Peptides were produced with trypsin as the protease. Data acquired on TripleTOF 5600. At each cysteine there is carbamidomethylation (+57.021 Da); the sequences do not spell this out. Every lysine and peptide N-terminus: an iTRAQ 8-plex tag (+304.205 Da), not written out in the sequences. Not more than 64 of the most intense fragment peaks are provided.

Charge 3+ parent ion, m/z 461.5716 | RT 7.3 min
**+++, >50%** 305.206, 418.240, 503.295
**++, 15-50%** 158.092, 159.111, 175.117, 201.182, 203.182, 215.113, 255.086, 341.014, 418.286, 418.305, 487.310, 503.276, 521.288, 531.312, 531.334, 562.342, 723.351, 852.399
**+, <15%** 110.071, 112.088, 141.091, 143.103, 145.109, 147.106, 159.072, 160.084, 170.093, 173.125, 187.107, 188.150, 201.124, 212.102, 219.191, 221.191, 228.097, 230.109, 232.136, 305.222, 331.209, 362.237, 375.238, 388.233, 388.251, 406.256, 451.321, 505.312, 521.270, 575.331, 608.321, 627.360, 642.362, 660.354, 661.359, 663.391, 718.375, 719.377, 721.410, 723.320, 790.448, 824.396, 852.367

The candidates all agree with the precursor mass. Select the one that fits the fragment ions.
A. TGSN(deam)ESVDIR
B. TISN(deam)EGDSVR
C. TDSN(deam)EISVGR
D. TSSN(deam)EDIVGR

C: TDSN(deam)EISVGR. Series b and y, matched ions: 3 for A, 3 for B, 10 for C and 5 for D.

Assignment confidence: 0.99
What each peak is: [(112.088, "imm. R-17"), (158.092, "y1-17"), (175.117, "y1"), (215.113, "y2-17"), (232.136, "y2"), (331.209, "y3"), (406.256, "b1"), (418.240, "y4"), (503.276, "b2-18"), (521.288, "b2"), (531.334, "y5"), (608.321, "b3"), (642.362, "y6-18"), (723.351, "b4"), (824.396, "a5"), (852.399, "b5")]